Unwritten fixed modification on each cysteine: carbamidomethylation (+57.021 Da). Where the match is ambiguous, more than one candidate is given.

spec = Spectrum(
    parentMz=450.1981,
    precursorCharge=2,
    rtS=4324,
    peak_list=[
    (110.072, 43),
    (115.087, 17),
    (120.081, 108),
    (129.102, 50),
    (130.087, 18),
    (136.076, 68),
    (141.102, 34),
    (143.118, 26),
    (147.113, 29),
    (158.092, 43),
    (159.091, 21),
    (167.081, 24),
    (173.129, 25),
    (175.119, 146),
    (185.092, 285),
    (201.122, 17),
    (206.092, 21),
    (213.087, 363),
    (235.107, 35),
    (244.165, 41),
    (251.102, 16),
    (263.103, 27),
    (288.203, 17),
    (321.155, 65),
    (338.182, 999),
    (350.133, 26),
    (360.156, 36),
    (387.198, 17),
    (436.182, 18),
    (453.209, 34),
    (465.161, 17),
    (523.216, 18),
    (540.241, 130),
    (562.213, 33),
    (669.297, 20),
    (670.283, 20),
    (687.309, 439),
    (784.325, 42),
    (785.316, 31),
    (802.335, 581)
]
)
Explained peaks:
175.119 y1
338.182 y2
453.209 y3
540.241 y4
687.309 y5
802.335 y6
213.087 b2
360.156 b3
562.213 b5
158.092 y1-NH3
321.155 y2-NH3
436.182 y3-NH3
523.216 y4-NH3
669.297 y5-H2O
670.283 y5-NH3
784.325 y6-H2O
785.316 y6-NH3
185.092 a2
235.107 internal FS
263.103 internal DF
350.133 internal DFS
465.161 internal DFSD
120.081 F immonium
136.076 Y immonium
Call: PDFSDYR [0.99]
Calculated mass: 898.3821 Da
Precursor mass error: -0.5 ppm
Cleavages seen: 6 of 6
Protein: Cytochrome b-c1 complex subunit Rieske, mitochondrial (Uqcrfs1, Q9CR68)
Species: Mus musculus
Stretches of unproven order: none

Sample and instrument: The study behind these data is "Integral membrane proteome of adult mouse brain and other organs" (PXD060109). The biological source of the sample is Mus musculus. The digesting enzyme was trypsin.